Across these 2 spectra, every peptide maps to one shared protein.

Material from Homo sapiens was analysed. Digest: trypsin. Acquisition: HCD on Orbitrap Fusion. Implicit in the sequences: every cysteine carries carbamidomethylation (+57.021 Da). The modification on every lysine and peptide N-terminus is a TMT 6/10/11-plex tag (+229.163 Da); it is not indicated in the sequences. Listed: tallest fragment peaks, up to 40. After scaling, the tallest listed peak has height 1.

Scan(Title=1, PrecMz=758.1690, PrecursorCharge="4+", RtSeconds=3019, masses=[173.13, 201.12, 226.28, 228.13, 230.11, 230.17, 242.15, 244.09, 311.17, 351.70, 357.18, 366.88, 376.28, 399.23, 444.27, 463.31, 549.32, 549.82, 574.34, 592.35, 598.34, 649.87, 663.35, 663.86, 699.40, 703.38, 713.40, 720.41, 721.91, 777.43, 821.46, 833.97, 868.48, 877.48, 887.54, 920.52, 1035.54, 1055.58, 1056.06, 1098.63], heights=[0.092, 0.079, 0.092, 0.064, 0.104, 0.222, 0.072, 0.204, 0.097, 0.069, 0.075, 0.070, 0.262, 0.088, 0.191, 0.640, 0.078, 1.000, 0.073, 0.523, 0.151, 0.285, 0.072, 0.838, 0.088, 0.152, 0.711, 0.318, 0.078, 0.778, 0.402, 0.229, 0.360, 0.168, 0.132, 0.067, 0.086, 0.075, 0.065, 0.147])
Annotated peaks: y1 (376.28), y2 (463.31), y3 (592.35), y4 (720.41), y5 (821.46), y6 (920.52), y7 (1035.54), b4 (887.54), b4²⁺ (444.27), b6 (1098.63), b6²⁺ (549.82), b7²⁺ (598.34), b8²⁺ (663.86), b9²⁺ (713.40), b10²⁺ (777.43), b11²⁺ (833.97), b12²⁺ (877.48), y3-H2O (574.34), y4-NH3 (703.38), y4-H2O²⁺ (351.70), b12-H2O²⁺ (868.48), int. LS-CO (173.13), int. LS (201.12), int. VQ (228.13), int. TQ (230.11), int. QL (242.15), int. QD (244.09), int. IQD (357.18), whole tag (230.17)
Ranking:
1. GNKEPNPMVQLSIQDVTQESK	confident

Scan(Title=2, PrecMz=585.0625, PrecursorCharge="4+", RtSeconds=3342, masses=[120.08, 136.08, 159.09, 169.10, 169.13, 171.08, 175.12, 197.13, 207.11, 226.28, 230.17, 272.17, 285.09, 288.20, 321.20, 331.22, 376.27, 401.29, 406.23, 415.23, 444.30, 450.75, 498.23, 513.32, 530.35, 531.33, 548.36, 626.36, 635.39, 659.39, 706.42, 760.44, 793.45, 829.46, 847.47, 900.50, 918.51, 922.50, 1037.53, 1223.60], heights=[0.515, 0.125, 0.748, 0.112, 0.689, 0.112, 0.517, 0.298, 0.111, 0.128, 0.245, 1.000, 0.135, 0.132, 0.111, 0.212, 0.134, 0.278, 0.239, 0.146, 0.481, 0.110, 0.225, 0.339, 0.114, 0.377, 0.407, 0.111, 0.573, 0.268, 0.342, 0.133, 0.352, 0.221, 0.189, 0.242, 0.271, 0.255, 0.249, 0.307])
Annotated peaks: y1 (175.12), y2 (288.20), y3 (401.29), y4 (548.36), y5 (635.39), y6 (706.42), y7 (793.45), y8 (922.50), y9 (1037.53), y10 (1223.60), b1 (331.22), b2 (444.30), b3 (531.33), b4 (659.39), b5 (760.44), b6 (847.47), b7 (918.51), y4-H2O (530.35), b3-H2O (513.32), b6-H2O (829.46), b7-H2O (900.50), int. AP (169.10), int. PV-CO (169.13), int. PV (197.13), int. PVWD (498.23), imm(F) (120.08), imm(W) (159.09), whole tag (230.17)
Ranking:
1. TISQTSAPVWDESASFLIR	confident

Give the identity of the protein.
Extended synaptotagmin-1 (ESYT1, Q9BSJ8).

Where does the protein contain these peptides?
GNKEPNPMVQLSIQDVTQESK (495-515), TISQTSAPVWDESASFLIR (836-854).

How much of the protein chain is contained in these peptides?
Sequence coverage: 40/1104 residues, 4%.